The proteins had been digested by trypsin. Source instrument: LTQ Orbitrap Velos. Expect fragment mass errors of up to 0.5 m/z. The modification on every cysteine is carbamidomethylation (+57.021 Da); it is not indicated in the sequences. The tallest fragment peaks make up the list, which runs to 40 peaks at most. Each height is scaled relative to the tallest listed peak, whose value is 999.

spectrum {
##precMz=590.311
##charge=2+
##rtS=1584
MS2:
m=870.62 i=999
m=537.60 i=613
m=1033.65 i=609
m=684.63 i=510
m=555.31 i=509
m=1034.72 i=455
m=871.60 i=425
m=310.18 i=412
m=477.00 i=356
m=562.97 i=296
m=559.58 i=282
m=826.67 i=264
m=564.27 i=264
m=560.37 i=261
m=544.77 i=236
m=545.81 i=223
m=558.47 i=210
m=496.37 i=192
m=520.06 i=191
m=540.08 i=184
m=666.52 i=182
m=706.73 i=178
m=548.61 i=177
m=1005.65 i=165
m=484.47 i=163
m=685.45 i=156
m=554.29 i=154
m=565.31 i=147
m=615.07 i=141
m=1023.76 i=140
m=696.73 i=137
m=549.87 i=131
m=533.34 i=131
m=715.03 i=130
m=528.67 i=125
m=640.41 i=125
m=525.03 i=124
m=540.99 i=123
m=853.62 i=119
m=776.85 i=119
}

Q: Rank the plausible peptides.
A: RPTEVTWYK (near certain, 98%)

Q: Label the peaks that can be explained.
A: 310.18 (y2), 484.47 (b4), 496.37 (y3), 666.52 (b6-H2O), 684.63 (b6), 685.45 (b6 13C), 696.73 (y5), 853.62 (b7-NH3), 870.62 (b7), 871.60 (b7 13C), 1005.65 (y8-H2O or a8), 1023.76 (y8), 1033.65 (b8), 1034.72 (b8 13C)

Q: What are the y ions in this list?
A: y2, y3, y5 and y8.

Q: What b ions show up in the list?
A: b4, b6, b7 and b8.

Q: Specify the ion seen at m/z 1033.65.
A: The peak at m/z 1033.65 is the ion b8, which here means the first 8 residues (RPTEVTWY), charge 1+.

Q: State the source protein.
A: Ig mu chain C region (P01875), residues 142 to 150.